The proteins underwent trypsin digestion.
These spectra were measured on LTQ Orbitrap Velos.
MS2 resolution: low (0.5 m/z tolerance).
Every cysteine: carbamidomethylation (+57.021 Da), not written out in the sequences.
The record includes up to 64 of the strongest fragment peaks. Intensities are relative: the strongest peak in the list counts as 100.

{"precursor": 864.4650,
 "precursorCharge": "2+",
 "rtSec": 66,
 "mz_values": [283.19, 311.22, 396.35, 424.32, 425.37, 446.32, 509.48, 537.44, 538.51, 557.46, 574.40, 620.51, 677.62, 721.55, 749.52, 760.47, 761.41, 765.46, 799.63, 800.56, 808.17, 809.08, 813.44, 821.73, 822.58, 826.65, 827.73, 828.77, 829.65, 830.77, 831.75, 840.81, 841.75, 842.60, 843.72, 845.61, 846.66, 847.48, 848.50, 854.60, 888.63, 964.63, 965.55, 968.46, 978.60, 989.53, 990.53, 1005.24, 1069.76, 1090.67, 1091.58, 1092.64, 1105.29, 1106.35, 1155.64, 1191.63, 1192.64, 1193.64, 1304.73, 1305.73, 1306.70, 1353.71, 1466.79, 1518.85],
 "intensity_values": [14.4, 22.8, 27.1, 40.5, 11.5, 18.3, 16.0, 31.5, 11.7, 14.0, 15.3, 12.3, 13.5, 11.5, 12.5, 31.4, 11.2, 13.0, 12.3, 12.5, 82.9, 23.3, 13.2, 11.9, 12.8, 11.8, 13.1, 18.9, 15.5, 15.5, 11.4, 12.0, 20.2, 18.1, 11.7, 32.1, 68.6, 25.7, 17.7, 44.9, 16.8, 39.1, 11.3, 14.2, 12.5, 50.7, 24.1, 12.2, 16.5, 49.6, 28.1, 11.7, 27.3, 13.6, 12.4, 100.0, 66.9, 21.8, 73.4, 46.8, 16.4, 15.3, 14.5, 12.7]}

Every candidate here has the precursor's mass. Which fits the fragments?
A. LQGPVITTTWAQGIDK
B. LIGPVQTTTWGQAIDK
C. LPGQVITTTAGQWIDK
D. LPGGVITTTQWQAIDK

Answer: D

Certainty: 99%
Peak annotations: {"a5": 396.35, "b5": 424.32, "b5 M+1": 425.37, "y4": 446.32, "a6": 509.48, "b6": 537.44, "b6 M+1": 538.51, "y5": 574.40, "b7-H2O": 620.51, "b8-H2O": 721.55, "y6": 760.47, "y6 M+1": 761.41, "y15++": 808.17, "b9-H2O": 822.58, "y7": 888.63, "b10": 968.46, "y8": 989.53, "y8 M+1": 990.53, "y9": 1090.67, "y9 M+1": 1091.58, "y10": 1191.63, "y10 M+1": 1192.64, "y11": 1304.73, "y11 M+1": 1305.73, "b13": 1353.71, "b14": 1466.79}